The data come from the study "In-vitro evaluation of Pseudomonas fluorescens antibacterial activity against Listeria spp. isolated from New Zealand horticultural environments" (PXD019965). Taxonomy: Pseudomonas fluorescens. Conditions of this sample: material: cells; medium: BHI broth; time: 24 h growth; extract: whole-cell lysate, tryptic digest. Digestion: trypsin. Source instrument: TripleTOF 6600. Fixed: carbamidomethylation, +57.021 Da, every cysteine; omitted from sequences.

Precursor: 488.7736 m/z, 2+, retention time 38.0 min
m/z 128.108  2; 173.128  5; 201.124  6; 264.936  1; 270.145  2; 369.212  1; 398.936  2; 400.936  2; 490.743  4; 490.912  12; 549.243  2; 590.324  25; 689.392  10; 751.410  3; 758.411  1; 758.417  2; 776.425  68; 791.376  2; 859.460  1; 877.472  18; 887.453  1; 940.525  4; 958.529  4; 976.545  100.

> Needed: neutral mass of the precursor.
Taking the proton mass 1.00728 off the m/z and then multiplying by 2 gives 975.533 Da.

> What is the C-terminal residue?
Arginine, i.e. R.

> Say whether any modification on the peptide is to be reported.
No, there is none to report.

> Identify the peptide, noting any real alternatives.
VTSVTNLSR
Estimated confidence: 0.99

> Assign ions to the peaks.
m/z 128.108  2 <n/a>; 173.128  5 <a_2>; 201.124  6 <b_2>; 264.936  1 <n/a>; 270.145  2 <b_3-H2O>; 369.212  1 <b_4-H2O>; 398.936  2 <n/a>; 400.936  2 <n/a>; 490.743  4 <n/a>; 490.912  12 <n/a>; 549.243  2 <n/a>; 590.324  25 <y_5>; 689.392  10 <y_6>; 751.410  3 <n/a>; 758.411  1 <n/a>; 758.417  2 <y_7-H2O>; 776.425  68 <y_7>; 791.376  2 <n/a>; 859.460  1 <y_8-H2O>; 877.472  18 <y_8>; 887.453  1 <n/a>; 940.525  4 <n/a>; 958.529  4 <n/a>; 976.545  100 <precursor>.